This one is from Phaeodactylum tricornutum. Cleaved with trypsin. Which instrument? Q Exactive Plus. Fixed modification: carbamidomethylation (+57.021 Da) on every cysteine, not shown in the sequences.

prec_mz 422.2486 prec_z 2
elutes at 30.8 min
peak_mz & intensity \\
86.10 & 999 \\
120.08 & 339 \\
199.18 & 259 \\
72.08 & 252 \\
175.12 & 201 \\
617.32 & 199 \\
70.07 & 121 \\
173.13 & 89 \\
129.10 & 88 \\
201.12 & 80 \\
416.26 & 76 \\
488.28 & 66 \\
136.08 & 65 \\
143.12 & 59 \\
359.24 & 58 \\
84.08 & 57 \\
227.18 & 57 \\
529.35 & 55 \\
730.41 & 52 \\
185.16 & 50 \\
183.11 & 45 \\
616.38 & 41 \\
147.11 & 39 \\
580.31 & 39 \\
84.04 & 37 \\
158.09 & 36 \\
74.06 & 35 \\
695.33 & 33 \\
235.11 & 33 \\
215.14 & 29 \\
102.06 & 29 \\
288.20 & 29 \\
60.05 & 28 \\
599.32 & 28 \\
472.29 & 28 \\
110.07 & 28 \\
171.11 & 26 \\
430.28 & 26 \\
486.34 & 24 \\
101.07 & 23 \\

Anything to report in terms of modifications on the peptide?
Modifications to report: none.

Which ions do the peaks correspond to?
175.12,y1
288.20,y2
359.24,y3
488.28,y4
617.32,y5
730.41,y6
227.18,b2
158.09,y1-NH3
599.32,y5-H2O
199.18,a2
84.04,imm. E-H2O
86.10,imm. L/I
102.06,imm. E

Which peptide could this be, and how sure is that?
LLEEAIR - firm, 99%